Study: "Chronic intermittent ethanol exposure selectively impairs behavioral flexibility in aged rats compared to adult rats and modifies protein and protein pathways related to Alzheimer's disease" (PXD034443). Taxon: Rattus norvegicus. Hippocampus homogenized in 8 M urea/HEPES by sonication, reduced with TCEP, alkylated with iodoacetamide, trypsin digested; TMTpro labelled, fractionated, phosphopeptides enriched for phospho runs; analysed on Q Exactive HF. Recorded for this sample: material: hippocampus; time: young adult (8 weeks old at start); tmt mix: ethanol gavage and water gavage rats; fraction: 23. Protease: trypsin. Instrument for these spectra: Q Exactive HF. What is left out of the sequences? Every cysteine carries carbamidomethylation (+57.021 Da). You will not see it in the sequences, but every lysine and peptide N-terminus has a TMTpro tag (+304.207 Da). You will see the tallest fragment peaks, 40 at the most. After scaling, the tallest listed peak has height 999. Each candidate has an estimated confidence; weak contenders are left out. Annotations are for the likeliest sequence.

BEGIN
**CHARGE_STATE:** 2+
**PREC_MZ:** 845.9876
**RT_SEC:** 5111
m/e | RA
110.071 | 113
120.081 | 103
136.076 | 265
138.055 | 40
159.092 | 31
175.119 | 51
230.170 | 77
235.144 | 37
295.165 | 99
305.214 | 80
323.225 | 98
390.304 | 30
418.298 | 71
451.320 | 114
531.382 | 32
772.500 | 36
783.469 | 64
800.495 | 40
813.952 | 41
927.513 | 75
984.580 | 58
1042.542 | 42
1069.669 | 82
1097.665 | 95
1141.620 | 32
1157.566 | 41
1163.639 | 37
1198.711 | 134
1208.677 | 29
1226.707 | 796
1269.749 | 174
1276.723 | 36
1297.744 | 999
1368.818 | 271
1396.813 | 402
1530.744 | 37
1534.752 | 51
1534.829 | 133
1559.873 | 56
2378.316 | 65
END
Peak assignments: y2 (295.165) | b4 (800.495) | b6 (984.580) | b7 (1097.665) | b8 (1226.707) | b9 (1297.744) | b10 (1396.813) | b11 (1559.873) | b4-NH3 (783.469) | a4 (772.500) | a7 (1069.669) | a8 (1198.711) | a9 (1269.749) | a10 (1368.818) | imm. Y (136.076) | tag ion (305.214)
Call: REPLPSLEAVYL - 0.99
Modifications: only the fixed ones | Elemental formula: C72[13C]7H128N16[15N]2O22 | Calculated mass: 1689.9626 Da | Error: -1.2 ppm | Matched intensity: 72% | Bond coverage: 7 of 11 | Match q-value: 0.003 | Organism: Rattus norvegicus | Measured neutral mass: 1689.961 Da